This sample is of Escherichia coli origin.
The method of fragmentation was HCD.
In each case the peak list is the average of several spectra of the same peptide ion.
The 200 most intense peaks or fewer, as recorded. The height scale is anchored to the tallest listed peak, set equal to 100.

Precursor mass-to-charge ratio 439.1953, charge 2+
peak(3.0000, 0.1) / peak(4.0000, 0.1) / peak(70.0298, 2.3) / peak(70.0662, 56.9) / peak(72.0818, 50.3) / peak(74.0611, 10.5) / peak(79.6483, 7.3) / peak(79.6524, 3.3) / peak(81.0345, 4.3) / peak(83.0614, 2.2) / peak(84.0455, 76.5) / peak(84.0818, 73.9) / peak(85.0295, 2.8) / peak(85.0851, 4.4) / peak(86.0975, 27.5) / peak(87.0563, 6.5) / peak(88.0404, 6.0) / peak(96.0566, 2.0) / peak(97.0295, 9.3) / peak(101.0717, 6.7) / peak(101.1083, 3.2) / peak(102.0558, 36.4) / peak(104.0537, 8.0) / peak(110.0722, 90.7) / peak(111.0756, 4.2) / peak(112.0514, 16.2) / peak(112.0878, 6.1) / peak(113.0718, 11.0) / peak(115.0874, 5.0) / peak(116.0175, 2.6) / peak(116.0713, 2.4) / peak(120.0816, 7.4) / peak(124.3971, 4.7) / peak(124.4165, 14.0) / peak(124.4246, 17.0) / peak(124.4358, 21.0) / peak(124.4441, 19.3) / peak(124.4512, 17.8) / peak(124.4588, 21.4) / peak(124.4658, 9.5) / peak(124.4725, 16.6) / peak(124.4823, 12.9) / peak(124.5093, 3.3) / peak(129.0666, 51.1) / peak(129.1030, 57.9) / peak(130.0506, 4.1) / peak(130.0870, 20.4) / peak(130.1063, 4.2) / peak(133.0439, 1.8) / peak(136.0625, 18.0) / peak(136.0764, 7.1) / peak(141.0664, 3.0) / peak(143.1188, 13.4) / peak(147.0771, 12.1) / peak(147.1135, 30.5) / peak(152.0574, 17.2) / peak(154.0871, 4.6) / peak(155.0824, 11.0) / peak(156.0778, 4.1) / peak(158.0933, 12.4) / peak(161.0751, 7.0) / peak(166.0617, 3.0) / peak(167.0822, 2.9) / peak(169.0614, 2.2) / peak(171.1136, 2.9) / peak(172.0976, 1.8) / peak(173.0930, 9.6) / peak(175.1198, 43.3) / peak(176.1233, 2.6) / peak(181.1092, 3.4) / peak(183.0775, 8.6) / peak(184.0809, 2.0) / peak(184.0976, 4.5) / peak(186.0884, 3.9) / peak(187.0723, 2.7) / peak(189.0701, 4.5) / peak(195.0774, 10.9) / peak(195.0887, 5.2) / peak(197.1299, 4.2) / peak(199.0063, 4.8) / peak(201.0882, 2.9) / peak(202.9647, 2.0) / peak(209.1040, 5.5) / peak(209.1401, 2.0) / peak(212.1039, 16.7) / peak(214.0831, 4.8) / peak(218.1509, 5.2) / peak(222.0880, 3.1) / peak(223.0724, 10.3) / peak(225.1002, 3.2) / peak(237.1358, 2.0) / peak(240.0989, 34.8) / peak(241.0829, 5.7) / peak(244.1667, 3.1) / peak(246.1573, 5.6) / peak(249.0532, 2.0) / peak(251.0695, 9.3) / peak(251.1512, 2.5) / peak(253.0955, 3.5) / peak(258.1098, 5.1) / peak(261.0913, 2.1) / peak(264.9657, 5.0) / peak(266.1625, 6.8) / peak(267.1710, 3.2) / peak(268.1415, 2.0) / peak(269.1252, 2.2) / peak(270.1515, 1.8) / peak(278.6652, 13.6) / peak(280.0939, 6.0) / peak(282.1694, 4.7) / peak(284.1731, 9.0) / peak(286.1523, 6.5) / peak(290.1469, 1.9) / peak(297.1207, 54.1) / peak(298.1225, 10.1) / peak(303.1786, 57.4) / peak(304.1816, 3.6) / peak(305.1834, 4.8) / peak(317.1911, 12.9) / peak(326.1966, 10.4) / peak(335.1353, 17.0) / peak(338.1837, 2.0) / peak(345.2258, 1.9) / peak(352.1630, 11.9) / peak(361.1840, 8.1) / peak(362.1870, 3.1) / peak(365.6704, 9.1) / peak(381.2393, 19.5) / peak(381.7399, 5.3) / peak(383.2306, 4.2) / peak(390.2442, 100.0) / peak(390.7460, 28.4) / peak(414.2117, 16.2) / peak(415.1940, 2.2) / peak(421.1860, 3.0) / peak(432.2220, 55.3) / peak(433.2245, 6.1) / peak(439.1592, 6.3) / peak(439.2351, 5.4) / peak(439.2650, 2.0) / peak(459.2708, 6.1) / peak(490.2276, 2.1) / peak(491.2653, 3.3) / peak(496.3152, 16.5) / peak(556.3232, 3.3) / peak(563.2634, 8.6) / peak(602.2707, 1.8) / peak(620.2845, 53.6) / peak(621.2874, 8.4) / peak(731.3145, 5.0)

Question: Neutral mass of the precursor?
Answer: Computed: 876.376 Da. Method: (m/z − 1.00728) × 2.

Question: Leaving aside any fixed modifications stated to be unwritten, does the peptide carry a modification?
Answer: No, none.

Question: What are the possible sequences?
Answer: EQGMEGAR (confident)

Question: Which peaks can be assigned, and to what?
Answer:
175.12  y1
246.16  y2
303.18  y3
432.22  y4
563.26  y5
620.28  y6
258.11  b2
158.09  y1-NH3
286.15  y3-NH3
414.21  y4-H2O
415.19  y4-NH3
602.27  y6-H2O
731.31  y7-NH3
365.67  y7-H2O(2+)
240.10  b2-H2O
241.08  b2-NH3
297.12  b3-H2O
102.06  a1
84.05  imm(E-H2O)
101.07  imm(Q)
104.05  imm(M)
112.09  imm(R-NH3)
176.12  y1 13C
298.12  b3-H2O 13C
304.18  y3 13C
433.22  y4 13C
621.29  y6 13C

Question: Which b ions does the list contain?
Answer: b2.

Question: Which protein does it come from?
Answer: Cysteine synthase B (cysM, P16703), residues 116 to 123.

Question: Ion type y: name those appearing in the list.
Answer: y1, y2, y3, y4, y5 and y6.